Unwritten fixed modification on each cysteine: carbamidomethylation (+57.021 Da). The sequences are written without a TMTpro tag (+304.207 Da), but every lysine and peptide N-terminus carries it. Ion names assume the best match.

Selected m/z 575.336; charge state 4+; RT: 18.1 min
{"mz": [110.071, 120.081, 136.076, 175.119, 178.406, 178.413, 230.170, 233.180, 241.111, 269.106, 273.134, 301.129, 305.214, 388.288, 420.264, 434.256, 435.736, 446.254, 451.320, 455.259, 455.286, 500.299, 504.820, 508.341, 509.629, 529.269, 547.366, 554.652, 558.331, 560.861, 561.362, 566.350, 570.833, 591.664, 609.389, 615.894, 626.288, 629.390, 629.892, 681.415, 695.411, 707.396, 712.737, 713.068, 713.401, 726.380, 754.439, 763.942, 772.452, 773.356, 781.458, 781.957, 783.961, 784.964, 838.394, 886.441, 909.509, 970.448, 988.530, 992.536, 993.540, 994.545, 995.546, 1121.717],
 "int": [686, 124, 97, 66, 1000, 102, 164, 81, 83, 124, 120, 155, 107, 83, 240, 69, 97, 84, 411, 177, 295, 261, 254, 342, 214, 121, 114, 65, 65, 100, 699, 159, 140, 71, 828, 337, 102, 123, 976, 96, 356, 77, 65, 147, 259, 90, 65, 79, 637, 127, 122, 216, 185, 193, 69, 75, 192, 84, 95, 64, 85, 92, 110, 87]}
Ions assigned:
110.071	H immonium
136.076	Y immonium
241.111	internal HM-CO
269.106	internal HM
273.134	internal HY-CO
301.129	internal HY
305.214	whole tag
420.264	b6+++
446.254	y5-H2O++
451.320	y1
455.259	y5++
455.286	b3++
504.820	b4++
508.341	y2
509.629	b8+++
561.362	b5++
570.833	parent-H2O++++
609.389	y3
629.892	b6++
695.411	b7++
754.439	y4-H2O
763.942	b8++
772.452	y4
909.509	y5
1121.717	b5
Possible peptides:
1) KGDVLHMHYTGK [firm]
PTMs: only the fixed ones; Formula: C85[13C]21H171N21[15N]6O26S; Theoretical neutral mass: 2297.3136 Da; Intensity explained: 57%; Bonds covered: 9 of 11; Protein: Peptidyl-prolyl cis-trans isomerase FKBP2 (FKBP2, P26885); Protein positions: 48-59; Organism: Homo sapiens

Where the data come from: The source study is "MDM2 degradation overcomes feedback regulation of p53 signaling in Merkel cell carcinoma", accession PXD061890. The sample was prepared from Homo sapiens. Peptides were produced with trypsin as the protease. Mass spectrometer: Orbitrap Fusion Lumos. Fragmentation method: HCD.